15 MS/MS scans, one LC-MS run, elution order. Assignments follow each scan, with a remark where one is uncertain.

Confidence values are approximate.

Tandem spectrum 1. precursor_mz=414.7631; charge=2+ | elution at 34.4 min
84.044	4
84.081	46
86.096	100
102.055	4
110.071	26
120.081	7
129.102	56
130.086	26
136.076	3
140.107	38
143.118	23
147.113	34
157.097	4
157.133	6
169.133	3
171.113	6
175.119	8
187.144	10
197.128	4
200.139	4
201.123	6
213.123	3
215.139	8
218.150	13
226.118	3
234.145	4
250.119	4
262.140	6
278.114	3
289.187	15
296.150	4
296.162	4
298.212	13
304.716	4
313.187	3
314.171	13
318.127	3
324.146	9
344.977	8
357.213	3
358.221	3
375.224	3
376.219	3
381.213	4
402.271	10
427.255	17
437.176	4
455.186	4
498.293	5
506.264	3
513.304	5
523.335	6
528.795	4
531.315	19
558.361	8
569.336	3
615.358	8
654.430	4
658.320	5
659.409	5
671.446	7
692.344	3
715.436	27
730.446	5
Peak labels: 147.113 y(1); 218.150 y(2); 289.187 y(3); 402.271 y(4); 531.315 y(5); 715.436 y(6); 358.221 y(6)^2+; 298.212 b(2); 427.255 b(3); 129.102 y(1)-H2O; 130.086 y(1)-NH3; 200.139 y(2)-H2O; 201.123 y(2)-NH3; 513.304 y(5)-H2O; 296.162 internal K[Propionyl]E-H2O; 314.171 internal K[Propionyl]E; 498.293 internal K[Propionyl]EIA; 84.044 imm. E-H2O; 84.081 imm. K-NH3; 86.096 imm. L/I; 102.055 imm. E
Proposed peptide: IK[Propionyl]EIAAK, 90%
Error: -0.0 ppm; Share of listed intensity explained: 60%

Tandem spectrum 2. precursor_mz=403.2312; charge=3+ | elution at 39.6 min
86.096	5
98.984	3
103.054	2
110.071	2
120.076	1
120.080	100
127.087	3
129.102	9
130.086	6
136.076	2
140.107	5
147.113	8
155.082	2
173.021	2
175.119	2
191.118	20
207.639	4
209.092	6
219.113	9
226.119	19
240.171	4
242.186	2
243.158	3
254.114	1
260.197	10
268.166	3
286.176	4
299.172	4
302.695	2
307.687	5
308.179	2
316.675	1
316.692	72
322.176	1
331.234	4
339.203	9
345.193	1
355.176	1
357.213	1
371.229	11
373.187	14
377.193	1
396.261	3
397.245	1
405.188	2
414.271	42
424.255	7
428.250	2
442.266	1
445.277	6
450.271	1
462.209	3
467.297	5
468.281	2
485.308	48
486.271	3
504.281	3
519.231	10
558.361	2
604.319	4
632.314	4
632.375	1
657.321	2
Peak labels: 147.113 y(1); 331.234 y(2); 445.277 y(3); 558.361 y(4); 129.102 y(1)-H2O; 130.086 y(1)-NH3; 428.250 y(3)-NH3; 405.188 b(4)-H2O; 462.209 b(5)-H2O; 519.231 b(6)-H2O; 632.314 b(7)-H2O; 86.096 imm. L/I; 110.071 imm. H
Proposed peptide: EGVHGGLINK[Propionyl]K, 40%

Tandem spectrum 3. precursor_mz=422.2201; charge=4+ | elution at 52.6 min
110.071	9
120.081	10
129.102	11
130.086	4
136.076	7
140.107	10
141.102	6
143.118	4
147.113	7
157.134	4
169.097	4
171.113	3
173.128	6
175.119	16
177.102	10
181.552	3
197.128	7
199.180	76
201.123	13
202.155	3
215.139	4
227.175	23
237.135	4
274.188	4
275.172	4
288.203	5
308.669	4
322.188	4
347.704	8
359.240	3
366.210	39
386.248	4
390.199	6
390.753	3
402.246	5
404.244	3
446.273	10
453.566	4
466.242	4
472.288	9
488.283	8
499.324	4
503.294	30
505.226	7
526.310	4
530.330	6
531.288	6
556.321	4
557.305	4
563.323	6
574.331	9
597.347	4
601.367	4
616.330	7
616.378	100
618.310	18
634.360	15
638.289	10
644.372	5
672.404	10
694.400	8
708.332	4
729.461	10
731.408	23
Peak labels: 175.119 y(1); 322.188 y(2); 708.332 y(5); 453.566 y(10)^3+; 201.123 a(2); 110.071 imm. H; 120.081 imm. F
Proposed peptide: DLVHSNK[Propionyl]KEQEFR, 15% / DLVHSNKK[Propionyl]EQEFR, 15%
Localization is not certain.

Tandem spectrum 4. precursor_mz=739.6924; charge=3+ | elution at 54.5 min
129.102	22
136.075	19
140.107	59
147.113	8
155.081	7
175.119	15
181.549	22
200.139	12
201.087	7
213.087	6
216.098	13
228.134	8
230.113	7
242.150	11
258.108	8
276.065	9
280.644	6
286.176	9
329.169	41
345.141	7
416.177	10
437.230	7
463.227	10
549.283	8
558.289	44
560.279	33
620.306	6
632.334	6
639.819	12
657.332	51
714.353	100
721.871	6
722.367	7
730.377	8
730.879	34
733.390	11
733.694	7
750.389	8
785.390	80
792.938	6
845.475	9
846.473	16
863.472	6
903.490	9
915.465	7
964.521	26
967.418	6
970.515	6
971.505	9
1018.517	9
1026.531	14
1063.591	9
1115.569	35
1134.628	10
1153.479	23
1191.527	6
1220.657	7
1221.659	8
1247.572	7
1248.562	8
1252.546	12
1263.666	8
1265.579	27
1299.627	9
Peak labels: 175.119 y(1); 463.227 y(5); 560.279 y(6); 280.644 y(6)^2+; 657.332 y(7); 329.169 y(7)^2+; 714.353 y(8); 785.390 y(9); 1026.531 y(11); 1299.627 y(14); 286.176 b(2); 1191.527 b(11); 1248.562 b(12); 733.694 parent-H2O^3+
Proposed peptide: K[Propionyl]TTQSGQMSGEGK[Propionyl]AGPPGGSSR, 30%

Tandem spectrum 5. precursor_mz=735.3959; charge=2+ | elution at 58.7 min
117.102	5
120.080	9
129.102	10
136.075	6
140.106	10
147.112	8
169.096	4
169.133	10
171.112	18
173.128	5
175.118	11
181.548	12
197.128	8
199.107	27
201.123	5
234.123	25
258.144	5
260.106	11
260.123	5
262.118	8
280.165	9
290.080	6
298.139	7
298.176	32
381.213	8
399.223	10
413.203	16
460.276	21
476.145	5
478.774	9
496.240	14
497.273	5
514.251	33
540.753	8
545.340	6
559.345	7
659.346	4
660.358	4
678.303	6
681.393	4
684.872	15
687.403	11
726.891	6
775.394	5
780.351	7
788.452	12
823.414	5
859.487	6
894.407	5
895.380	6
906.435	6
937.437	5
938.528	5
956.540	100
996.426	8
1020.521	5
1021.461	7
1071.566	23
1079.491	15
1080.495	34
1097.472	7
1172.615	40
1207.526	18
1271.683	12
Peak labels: 147.112 y(1); 460.276 y(3); 559.345 y(4); 687.403 y(6); 788.452 y(7); 859.487 y(8); 956.540 y(9); 478.774 y(9)^2+; 1071.566 y(10); 1172.615 y(11); 1271.683 y(12); 684.872 y(13)^2+; 199.107 b(2); 298.176 b(3); 399.223 b(4); 514.251 b(5); 129.102 y(1)-H2O; 258.144 y(2)-H2O; 938.528 y(9)-H2O; 280.165 b(3)-H2O; 381.213 b(4)-H2O; 496.240 b(5)-H2O; 171.112 a(2); 169.096 internal PA; 169.133 internal PV-CO; 173.128 internal VT-CO; 197.128 internal PV; 201.123 internal VT; 413.203 internal PVTD; 497.273 internal PATGAV
Proposed peptide: TPVTDPATGAVK[Propionyl]EK, 90%
Error: -0.1 ppm; Share of listed intensity explained: 63%; Protein's organism: Homo sapiens

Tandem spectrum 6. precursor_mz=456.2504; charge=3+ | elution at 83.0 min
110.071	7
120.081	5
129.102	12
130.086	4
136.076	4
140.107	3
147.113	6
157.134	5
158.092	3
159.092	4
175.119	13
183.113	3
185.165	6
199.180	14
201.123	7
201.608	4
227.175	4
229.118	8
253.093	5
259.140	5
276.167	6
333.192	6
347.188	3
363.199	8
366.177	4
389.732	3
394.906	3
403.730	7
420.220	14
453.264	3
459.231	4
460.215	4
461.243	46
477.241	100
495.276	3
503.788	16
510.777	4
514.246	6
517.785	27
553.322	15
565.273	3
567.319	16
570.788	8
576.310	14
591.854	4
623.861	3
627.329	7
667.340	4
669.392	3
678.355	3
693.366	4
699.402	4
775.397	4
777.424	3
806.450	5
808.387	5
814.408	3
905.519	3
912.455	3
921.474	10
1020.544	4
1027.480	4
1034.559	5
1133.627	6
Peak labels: 147.113 y(1); 333.192 y(2); 775.397 y(5); 912.455 y(6); 1027.480 y(7); 514.246 y(7)^2+; 570.788 y(8)^2+; 627.329 y(9)^2+; 227.175 b(2); 1034.559 b(8); 129.102 y(1)-H2O; 130.086 y(1)-NH3; 199.180 a(2); 366.177 internal LDH; 110.071 imm. H; 159.092 imm. W
Proposed peptide: ILLDHEK[Propionyl]EWK, 70%

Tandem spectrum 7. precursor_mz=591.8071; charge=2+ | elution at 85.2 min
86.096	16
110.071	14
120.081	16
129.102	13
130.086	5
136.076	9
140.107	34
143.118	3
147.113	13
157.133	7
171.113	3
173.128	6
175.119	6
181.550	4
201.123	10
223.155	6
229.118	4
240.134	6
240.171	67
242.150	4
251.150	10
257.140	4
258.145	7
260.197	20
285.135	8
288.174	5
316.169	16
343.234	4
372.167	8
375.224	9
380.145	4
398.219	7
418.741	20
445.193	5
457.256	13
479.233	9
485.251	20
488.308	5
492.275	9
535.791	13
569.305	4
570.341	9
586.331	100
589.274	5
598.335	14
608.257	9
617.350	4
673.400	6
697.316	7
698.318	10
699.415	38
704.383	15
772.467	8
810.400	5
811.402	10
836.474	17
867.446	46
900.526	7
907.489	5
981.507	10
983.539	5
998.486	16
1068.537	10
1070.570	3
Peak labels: 147.113 y(1); 260.197 y(2); 375.224 y(3); 488.308 y(4); 617.350 y(5); 704.383 y(6); 867.446 y(7); 998.486 y(8); 316.169 b(2); 479.233 b(3); 129.102 y(1)-H2O; 130.086 y(1)-NH3; 157.133 a(1); 288.174 a(2); 380.145 internal YSE; 445.193 internal SEID; 86.096 imm. L/I; 136.076 imm. Y
Proposed peptide: K[Propionyl]MYSEIDIK, 90%
Error: -0.5 ppm; Share of listed intensity explained: 27%; Protein's organism: Homo sapiens

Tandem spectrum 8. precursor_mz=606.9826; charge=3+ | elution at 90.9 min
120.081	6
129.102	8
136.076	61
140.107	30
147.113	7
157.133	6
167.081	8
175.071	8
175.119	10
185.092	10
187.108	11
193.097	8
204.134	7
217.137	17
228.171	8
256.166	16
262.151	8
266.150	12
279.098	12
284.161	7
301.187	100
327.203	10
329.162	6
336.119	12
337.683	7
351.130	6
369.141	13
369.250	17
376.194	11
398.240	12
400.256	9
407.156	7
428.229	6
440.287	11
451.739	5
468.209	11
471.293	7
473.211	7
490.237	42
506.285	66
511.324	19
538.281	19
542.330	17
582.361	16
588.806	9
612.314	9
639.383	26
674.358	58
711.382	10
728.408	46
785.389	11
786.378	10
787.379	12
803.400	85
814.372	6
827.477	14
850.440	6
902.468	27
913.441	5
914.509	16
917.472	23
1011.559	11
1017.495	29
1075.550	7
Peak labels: 175.119 y(1); 262.151 y(2); 376.194 y(3); 490.237 y(4); 674.358 y(5); 337.683 y(5)^2+; 803.400 y(6); 902.468 y(7); 451.739 y(7)^2+; 1017.495 y(8); 256.166 b(2); 369.250 b(3); 440.287 b(4); 511.324 b(5); 582.361 b(6); 639.383 b(7); 917.472 b(9); 473.211 y(4)-NH3; 785.389 y(6)-H2O; 786.378 y(6)-NH3; 157.133 a(1); 228.171 a(2); 279.098 internal YD; 327.203 internal ALAA; 336.119 internal GYD; 407.156 internal AGYD; 136.076 imm. Y
Proposed peptide: K[Propionyl]ALAAAGYDVEK[Propionyl]NNSR, 75% / [Propionyl]-KALAAAGYDVEK[Propionyl]NNSR, 10%
Localization is not certain.

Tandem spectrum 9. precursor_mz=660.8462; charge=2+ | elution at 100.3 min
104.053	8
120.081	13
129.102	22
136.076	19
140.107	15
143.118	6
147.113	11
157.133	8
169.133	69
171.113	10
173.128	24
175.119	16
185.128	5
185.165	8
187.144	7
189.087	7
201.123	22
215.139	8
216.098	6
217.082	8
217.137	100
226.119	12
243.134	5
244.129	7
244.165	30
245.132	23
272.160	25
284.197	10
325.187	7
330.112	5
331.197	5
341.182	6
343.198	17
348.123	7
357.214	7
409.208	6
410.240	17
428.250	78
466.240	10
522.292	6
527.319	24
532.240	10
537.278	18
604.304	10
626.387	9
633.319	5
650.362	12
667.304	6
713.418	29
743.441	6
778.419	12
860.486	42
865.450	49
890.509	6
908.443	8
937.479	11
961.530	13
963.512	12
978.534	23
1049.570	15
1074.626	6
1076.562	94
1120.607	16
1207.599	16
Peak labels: 147.113 y(1); 244.165 y(2); 331.197 y(3); 428.250 y(4); 527.319 y(5); 626.387 y(6); 713.418 y(7); 357.214 y(7)^2+; 860.486 y(8); 961.530 y(9); 1076.562 y(10); 1207.599 y(11); 604.304 y(11)^2+; 245.132 b(2); 129.102 y(1)-H2O; 410.240 y(4)-H2O; 217.137 a(2); 189.087 internal N[Deamidated]T-CO; 217.082 internal N[Deamidated]T; 330.112 internal MN[Deamidated]T-H2O; 348.123 internal MN[Deamidated]T; 104.053 imm. M; 120.081 imm. F
Proposed peptide: IMN[Deamidated]TFSVVPSPK, 99%
Error: -1.3 ppm; Share of listed intensity explained: 51%

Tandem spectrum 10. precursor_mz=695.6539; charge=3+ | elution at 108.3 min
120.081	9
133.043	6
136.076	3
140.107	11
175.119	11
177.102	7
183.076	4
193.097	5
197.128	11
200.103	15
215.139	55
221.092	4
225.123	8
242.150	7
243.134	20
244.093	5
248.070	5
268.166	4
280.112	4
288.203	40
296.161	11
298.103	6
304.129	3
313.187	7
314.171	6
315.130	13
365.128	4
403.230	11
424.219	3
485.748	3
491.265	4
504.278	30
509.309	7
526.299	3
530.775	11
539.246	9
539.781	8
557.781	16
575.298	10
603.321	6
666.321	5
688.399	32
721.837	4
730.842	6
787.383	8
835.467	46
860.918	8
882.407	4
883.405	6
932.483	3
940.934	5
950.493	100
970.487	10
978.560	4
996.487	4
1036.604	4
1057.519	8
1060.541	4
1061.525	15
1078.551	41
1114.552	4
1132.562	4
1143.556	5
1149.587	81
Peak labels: 175.119 y(1); 603.321 y(6); 666.321 y(11)^2+; 730.842 y(12)^2+; 787.383 y(13)^2+; 860.918 y(14)^2+; 940.934 y(15)^2+; 365.128 b(3); 721.837 y(12)-H2O^2+; 177.102 a(2); 120.081 imm. F; 133.043 imm. C(cam); 136.076 imm. Y
Proposed peptide: GFC[Carbamidomethyl]FLEYEDHK[Propionyl]SAAQAR, 30%

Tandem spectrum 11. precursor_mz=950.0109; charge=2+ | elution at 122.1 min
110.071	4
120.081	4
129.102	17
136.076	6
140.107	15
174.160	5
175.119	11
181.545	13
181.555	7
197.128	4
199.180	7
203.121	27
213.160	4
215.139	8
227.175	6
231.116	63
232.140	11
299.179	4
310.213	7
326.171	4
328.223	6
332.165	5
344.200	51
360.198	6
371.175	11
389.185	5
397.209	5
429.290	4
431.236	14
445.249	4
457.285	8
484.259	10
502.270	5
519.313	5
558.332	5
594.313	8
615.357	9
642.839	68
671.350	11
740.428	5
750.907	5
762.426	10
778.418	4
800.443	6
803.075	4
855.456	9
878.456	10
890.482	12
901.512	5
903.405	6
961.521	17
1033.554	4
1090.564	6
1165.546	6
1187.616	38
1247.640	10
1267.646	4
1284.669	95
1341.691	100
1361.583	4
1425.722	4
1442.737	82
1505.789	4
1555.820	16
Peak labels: 175.119 y(1); 232.140 y(2); 360.198 y(3); 431.236 y(4); 762.426 y(6); 890.482 y(7); 961.521 y(8); 1090.564 y(9); 1187.616 y(10); 594.313 y(10)^2+; 642.839 y(11)^2+; 1341.691 y(12); 671.350 y(12)^2+; 1442.737 y(13); 1555.820 y(14); 778.418 y(14)^2+; 231.116 b(2); 344.200 b(3); 457.285 b(4); 558.332 b(5); 615.357 b(6); 1284.669 b(12); 1425.722 y(13)-NH3; 1267.646 b(12)-NH3; 203.121 a(2); 429.290 a(4); 197.128 internal IT-H2O; 199.180 internal II-CO; 213.160 internal VI; 215.139 internal IT; 227.175 internal II; 310.213 internal IIT-H2O; 328.223 internal IIT; 120.081 imm. F
Proposed peptide: MVIITGPPEAQFK[Propionyl]AQGR, 90%
Error: -0.6 ppm; Share of listed intensity explained: 78%

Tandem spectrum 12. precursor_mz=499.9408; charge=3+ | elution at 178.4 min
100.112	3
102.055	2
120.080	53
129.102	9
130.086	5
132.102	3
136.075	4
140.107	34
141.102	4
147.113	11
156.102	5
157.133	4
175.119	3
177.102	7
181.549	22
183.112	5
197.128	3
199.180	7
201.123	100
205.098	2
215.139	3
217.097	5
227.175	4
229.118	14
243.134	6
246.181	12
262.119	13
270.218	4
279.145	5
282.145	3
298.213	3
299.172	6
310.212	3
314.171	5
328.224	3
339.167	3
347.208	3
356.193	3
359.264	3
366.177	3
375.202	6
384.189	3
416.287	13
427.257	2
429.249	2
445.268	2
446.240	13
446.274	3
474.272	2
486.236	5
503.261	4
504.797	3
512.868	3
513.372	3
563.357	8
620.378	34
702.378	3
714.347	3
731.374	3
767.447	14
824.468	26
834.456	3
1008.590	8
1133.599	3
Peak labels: 147.113 y(1); 246.181 y(2); 359.264 y(3); 416.287 y(4); 563.357 y(5); 620.378 y(6); 767.447 y(7); 824.468 y(8); 1008.590 y(9); 504.797 y(9)^2+; 229.118 b(2); 731.374 b(6); 129.102 y(1)-H2O; 130.086 y(1)-NH3; 714.347 b(6)-NH3; 201.123 a(2); 177.102 internal GF-CO; 205.098 internal GF; 262.119 internal FN; 299.172 internal NK[Propionyl]; 356.193 internal NK[Propionyl]G; 375.202 internal IFN; 446.240 internal FNK[Propionyl]; 503.261 internal FNK[Propionyl]G; 120.080 imm. F
Proposed peptide: DIFNK[Propionyl]GFGFGLVK, 90%
Error: -1.5 ppm; Share of listed intensity explained: 67%; Protein's organism: Homo sapiens

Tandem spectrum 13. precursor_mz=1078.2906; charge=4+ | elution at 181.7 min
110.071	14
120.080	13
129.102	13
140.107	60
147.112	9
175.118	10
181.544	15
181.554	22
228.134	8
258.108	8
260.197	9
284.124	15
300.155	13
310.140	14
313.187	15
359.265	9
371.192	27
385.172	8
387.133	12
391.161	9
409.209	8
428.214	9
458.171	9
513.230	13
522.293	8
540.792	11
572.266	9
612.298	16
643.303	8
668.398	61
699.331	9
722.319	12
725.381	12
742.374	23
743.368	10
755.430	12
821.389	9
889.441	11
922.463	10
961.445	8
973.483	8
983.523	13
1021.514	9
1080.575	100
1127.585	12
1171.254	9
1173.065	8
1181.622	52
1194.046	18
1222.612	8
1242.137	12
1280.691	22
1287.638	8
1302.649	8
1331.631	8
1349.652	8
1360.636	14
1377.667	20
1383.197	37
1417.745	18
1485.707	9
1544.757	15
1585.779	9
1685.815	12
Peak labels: 147.112 y(1); 260.197 y(2); 359.265 y(3); 668.398 y(6); 755.430 y(7); 983.523 y(9); 1080.575 y(10); 540.792 y(10)^2+; 1181.622 y(11); 1280.691 y(12); 1417.745 y(13); 1383.197 y(25)^2+; 922.463 y(25)^3+; 572.266 b(5); 643.303 b(6); 742.374 b(7); 889.441 b(8); 1360.636 b(12); 1544.757 b(13); 129.102 y(1)-H2O; 228.134 internal NL; 258.108 internal QE; 284.124 internal PGE; 300.155 internal DK[Propionyl]; 310.140 internal PPD; 385.172 internal PGET; 391.161 internal FEN; 409.209 internal PPDV; 428.214 internal QEAV; 513.230 internal PGETQ; 522.293 internal PPDVL; 612.298 internal PGETQV; 110.071 imm. H; 120.080 imm. F
Proposed peptide: ADKQEAVFENLDK[Propionyl]PGETQVISYEMLHVTPPMSPPDVLK at M+1, 40%

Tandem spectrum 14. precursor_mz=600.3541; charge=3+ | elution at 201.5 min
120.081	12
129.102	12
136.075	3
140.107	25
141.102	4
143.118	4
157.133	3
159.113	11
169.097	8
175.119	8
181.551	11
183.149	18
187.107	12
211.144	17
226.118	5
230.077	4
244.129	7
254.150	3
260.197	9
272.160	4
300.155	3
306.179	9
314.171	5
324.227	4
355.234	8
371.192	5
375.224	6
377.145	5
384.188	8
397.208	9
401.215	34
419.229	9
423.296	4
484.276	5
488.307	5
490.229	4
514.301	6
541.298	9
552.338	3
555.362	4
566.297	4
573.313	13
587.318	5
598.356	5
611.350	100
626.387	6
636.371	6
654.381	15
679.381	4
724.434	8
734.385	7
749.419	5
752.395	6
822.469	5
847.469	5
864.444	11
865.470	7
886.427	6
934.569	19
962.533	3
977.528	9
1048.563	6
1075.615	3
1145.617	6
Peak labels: 175.119 y(1); 401.215 y(3); 514.301 y(4); 611.350 y(5); 306.179 y(5)^2+; 724.434 y(6); 934.569 y(8); 187.107 b(2); 752.395 b(6); 962.533 b(8); 1075.615 b(9); 384.188 y(3)-NH3; 169.097 b(2)-H2O; 587.318 b(5)-H2O; 734.385 b(6)-H2O; 847.469 b(7)-H2O; 159.113 a(2); 183.149 internal IP-CO; 211.144 internal IP; 254.150 internal SK[Propionyl]-H2O; 272.160 internal SK[Propionyl]; 324.227 internal IPL; 419.229 internal FSK[Propionyl]; 566.297 internal FSK[Propionyl]F; 120.081 imm. F
Proposed peptide: SVFSK[Propionyl]FIPLIPIPER, 85%
Error: +0.7 ppm; Share of listed intensity explained: 55%; Protein's organism: Homo sapiens

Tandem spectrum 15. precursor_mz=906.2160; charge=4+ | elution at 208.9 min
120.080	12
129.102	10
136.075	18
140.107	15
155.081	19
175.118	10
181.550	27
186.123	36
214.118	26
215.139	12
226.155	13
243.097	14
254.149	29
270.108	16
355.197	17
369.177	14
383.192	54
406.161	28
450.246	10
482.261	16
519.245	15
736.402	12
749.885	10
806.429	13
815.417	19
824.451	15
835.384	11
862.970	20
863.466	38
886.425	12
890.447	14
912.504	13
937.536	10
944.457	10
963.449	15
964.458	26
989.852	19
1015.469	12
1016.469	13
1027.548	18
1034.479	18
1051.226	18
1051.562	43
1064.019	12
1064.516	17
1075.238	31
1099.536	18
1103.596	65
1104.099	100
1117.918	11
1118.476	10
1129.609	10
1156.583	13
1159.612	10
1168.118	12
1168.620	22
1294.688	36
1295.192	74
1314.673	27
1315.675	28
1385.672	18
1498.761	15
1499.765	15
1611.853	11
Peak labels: 175.118 y(1); 450.246 y(3); 815.417 y(6); 944.457 y(7); 1385.672 y(10); 1498.761 y(11); 749.885 y(11)^2+; 1611.853 y(12); 806.429 y(12)^2+; 862.970 y(13)^2+; 912.504 y(14)^2+; 1103.596 y(18)^2+; 1168.118 y(19)^2+; 1294.688 y(22)^2+; 863.466 y(22)^3+; 215.139 b(2); 835.384 b(8); 963.449 b(9); 1034.479 b(10); 1159.612 y(19)-NH3^2+; 1016.469 b(10)-H2O; 254.149 internal PGV; 270.108 internal PGD; 383.192 internal PGVE; 482.261 internal PGDIV; 120.080 imm. F; 1104.099 y(18)^2+ isotope; 1168.620 y(19)^2+ isotope; 1295.192 y(22)^2+ isotope; 1499.765 y(11) isotope
Proposed peptide: ITFTGEADQAPGVEPGDIVLLLQEK[Propionyl]EHEVFQR, 35%

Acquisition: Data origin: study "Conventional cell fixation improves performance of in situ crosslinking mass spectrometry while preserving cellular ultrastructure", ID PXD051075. Organisms in this study: Escherichia coli and Homo sapiens. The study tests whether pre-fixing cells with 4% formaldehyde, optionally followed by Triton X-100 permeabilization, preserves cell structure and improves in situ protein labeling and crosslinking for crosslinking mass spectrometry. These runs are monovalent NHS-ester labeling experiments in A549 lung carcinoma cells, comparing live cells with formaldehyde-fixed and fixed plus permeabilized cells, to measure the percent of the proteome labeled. Protein cleavage by trypsin. Acquisition details: instrument Orbitrap Eclipse, fragmentation HCD.